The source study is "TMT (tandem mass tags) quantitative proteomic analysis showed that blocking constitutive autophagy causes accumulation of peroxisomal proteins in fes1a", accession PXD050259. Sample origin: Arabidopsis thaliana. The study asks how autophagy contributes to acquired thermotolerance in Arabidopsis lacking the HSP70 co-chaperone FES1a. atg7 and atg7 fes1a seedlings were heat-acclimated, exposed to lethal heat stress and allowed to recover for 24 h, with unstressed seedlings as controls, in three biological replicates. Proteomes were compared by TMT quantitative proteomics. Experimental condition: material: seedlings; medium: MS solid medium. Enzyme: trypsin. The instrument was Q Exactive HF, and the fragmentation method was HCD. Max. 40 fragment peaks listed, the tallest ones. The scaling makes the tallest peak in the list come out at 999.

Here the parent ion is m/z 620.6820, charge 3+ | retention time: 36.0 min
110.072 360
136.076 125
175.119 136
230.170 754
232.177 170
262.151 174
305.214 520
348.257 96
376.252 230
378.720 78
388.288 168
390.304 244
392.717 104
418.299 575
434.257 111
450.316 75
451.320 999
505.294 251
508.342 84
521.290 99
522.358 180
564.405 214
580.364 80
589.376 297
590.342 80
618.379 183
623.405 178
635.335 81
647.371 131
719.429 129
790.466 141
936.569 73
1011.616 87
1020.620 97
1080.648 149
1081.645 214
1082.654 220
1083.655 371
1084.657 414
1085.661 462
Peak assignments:
y1: 451.320
y2: 564.405
b3: 590.342
b4: 647.371
b5 2+: 392.717
immonium H: 110.072
whole tag: 305.214
Likeliest peptide: [+304.2071]-GLDGHVM[+15.9949]EHLK[+304.2071]
Probability correct: 0.95
Formula: C69[13C]14H136N18[15N]4O23S | Calculated monoisotopic mass: 1859.0220 Da | Bonds covered: 5 of 10 | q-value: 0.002 | Order taken from the database: G1-D3, V6-H9